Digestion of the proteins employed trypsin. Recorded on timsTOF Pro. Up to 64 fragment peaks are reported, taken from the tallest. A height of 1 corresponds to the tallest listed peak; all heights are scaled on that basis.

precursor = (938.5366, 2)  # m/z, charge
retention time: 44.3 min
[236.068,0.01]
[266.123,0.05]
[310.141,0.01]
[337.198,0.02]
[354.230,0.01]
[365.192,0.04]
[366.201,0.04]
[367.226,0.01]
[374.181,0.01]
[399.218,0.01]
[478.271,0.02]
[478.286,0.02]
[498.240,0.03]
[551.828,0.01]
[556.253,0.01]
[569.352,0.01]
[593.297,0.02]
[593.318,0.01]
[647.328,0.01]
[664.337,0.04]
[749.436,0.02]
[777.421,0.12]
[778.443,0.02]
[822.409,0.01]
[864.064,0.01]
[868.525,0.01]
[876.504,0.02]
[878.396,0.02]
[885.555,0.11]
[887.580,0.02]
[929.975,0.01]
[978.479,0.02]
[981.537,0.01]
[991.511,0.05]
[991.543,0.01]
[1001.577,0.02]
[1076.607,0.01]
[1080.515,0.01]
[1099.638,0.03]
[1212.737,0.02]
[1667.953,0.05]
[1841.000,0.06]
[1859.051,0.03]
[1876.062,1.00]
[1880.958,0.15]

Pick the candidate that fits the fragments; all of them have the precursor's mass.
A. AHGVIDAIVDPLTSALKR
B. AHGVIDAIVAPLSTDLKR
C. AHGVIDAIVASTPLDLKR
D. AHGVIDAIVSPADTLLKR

Answer: A
Matched b and y ions: 12 for A, 10 for B, 10 for C and 10 for D.

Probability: 0.99
Fragment assignments:
266.123 b3
337.198 a4
365.192 b4
478.271 b5
593.297 b6
664.337 b7
777.421 b8
868.525 y8-NH3
876.504 b9
885.555 y8
991.511 b10
1099.638 y10
1212.737 y11
1667.953 y16
1876.062 p